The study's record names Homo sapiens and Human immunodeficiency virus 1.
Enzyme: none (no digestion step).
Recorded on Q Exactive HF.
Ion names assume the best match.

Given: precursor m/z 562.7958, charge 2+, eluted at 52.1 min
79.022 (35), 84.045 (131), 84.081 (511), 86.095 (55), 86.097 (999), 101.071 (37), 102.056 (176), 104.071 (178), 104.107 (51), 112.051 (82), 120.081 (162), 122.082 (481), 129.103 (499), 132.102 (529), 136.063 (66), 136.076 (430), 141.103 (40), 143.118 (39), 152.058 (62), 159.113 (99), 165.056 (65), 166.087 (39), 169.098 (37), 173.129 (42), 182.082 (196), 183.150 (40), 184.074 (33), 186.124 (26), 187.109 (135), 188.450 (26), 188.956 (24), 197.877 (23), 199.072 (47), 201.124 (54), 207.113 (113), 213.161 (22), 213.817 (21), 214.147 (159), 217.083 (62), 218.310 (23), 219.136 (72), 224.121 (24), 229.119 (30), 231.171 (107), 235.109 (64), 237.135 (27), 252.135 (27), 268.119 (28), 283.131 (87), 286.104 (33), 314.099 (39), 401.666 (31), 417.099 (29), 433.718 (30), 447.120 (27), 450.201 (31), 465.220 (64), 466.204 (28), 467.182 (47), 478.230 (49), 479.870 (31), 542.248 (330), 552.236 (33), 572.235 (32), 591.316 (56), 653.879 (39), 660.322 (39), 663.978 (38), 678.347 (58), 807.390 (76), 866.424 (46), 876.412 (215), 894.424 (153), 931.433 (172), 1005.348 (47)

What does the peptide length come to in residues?
10 residues long.

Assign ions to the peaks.
132.102: y1 +I, 231.171: y2 +V, 235.109: b2 +YA, 478.230: b4 +KD, 591.316: b5 +L, 678.347: b6 +S, 807.390: b7 +E, 894.424: b8 +S, 213.161: y2-H2O, 876.412: b8-H2O, 207.113: a2, 866.424: a8, 84.045: imm. E-H2O, 84.081: imm. K-NH3, 86.097: imm. L/I, 102.056: imm. E, 136.076: imm. Y

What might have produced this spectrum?
#1 YAKDLSESVI - almost certain

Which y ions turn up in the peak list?
y1 and y2.

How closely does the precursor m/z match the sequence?
The theoretical m/z is 562.7953, which gives an error of +0.8 ppm.

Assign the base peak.
Peak at m/z 86.097, assigned imm. L/I: the immonium ion of leucine or isoleucine.

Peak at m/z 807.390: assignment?
The peak at m/z 807.390 is b7: the first 7 residues (YAKDLSE), charge 1+.